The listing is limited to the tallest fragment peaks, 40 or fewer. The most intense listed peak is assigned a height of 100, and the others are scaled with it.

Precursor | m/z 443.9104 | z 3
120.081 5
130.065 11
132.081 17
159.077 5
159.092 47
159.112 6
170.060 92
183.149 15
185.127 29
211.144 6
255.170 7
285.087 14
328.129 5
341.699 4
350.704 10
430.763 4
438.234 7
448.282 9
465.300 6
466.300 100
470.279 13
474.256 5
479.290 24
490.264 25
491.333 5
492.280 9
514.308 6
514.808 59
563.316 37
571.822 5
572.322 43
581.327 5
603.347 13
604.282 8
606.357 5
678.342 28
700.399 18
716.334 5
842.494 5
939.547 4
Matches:
1. WDAPLR(+10.01)DPALR(+10.01), secure
From protein: Progranulin (GRN, P28799) | Protein's organism: Homo sapiens | Stretches of unproven order: L5-R6, P8-L10
Peak assignments: y4 = 466.300; y9^2+ = 514.808; immonium W = 159.092; y10^2+ = 572.322; y5-18 = 563.316; y1 = 185.127; y8^2+ = 479.290; internal PL-28 = 183.149; internal PLR(+10.01)D = 492.280; parent-17^3+ = 438.234; internal PL = 211.144; y5 = 581.327; y7^2+ = 430.763

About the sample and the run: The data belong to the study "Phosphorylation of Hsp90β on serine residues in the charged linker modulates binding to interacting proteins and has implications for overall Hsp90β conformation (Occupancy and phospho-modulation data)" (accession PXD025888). In terms of species, the sample is from Homo sapiens. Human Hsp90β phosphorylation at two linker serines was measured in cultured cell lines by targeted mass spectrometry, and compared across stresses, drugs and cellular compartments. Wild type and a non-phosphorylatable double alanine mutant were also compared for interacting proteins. What were the spectra measured on? Orbitrap Fusion.